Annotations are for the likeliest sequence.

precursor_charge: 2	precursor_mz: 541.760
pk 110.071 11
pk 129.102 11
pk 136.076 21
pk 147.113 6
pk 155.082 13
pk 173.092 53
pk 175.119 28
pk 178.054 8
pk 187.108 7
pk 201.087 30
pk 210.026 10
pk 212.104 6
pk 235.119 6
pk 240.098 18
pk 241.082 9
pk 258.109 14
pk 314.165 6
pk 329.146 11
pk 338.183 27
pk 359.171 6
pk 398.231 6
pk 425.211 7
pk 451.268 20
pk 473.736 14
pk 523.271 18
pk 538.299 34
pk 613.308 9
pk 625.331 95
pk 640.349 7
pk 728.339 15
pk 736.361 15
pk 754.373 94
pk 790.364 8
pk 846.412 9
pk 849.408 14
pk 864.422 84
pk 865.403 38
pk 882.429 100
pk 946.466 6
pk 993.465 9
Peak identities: immonium Y (136.076); a2 (173.092); y1 (175.119); b2 (201.087); int. EQ-H2O (240.098); int. EQ (258.109); b3 (329.146); y2 (338.183); y3 (451.268); y4 (538.299); y5 (625.331); y6-H2O (736.361); y6 (754.373); y7-H2O (864.422); y7-NH3 (865.403); y7 (882.429); y8-H2O (993.465)
Matches:
* AEQESSLYR, very strong
Explained intensity: 77%
Cleavages seen: 7 of 8
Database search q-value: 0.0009
Source protein: Midasin (Mdn1, A2ANY6)
Protein positions: 3537-3545
Protein's organism: Mus musculus
Precursor neutral mass: 1081.505 Da

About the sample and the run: Sampled organism(s): Mus musculus. Recorded for this sample: strain: EGFP-SSC cell line; material: spermatogonial stem cell lysate; treatment: H3S10ph peptide bait; time: 48 h differentiation co-culture; extract: biotin-streptavidin peptide pull-down, on-bead digest. Proteolytic enzyme: trypsin. Run on Orbitrap Fusion Lumos. The software merged each recognised isotope cluster into one peak at charge 1.